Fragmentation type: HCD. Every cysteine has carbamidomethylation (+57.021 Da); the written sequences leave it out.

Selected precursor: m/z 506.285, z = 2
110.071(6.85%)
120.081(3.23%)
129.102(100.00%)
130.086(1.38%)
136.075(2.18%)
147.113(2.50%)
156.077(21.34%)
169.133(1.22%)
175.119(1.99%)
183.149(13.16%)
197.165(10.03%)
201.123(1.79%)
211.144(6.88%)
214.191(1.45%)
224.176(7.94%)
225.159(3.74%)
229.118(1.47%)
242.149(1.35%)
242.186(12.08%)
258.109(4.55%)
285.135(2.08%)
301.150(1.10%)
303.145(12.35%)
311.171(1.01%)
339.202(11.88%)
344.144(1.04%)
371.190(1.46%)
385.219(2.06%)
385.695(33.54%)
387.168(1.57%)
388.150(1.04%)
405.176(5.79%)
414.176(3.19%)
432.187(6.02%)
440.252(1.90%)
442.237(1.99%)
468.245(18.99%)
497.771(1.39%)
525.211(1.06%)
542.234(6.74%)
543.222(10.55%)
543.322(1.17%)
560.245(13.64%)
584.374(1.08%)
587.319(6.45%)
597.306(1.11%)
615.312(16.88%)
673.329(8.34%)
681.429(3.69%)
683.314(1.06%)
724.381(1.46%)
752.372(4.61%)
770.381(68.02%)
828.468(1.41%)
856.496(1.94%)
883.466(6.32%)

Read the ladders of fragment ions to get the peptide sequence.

The precursor has m/z 506.285 and charge 2+, which gives a neutral mass of 1010.555 Da.

y series read C-terminus first; origin at water plus a proton (19.018):
y1 156.077: +137.059 = H
y2 303.145: +147.068 = F
y3 432.187: +129.042 = E
y4 560.245: +128.058 = Q
y5 673.329: +113.084 = L/I
y6 770.381: +97.052 = P
y7 883.466: +113.085 = L/I
Last y ion to whole peptide (MH+): 128.10 = K

b ladder from the N-terminus, baseline proton = 1.007:
b2 242.186: +241.179 = a gap (could be K + L/I, in either order)
b? 856.496: +614.310 = an unresolved gap
From the final b ion to the full peptide (MH+, water subtracted): 137.06 = H

Calculated mass 1010.555 Da; matched peptide KLPIQEFH. The steps do not tell L from I, so the letters chosen there are not shown by the ladders.

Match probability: 99%
Peak identities: 156.077 (y1), 303.145 (y2), 432.187 (y3), 560.245 (y4), 673.329 (y5), 770.381 (y6), 385.695 (y6²⁺), 883.466 (y7), 442.237 (y7²⁺), 242.186 (b2), 856.496 (b7), 285.135 (y2-H2O), 414.176 (y3-H2O), 542.234 (y4-H2O), 543.222 (y4-NH3), 752.372 (y6-H2O), 224.176 (b2-H2O), 225.159 (b2-NH3), 214.191 (a2), 497.771 (precursor-NH3²⁺), 183.149 (int(LP-CO)), 211.144 (int(LP)), 242.149 (int(IQ)), 258.109 (int(QE)), 339.202 (int(PIQ)), 371.190 (int(IQE)), 387.168 (int(QEF-H2O)), 405.176 (int(QEF)), 468.245 (int(PIQE)), 615.312 (int(PIQEF)), 110.071 (Imm-H), 120.081 (Imm-F)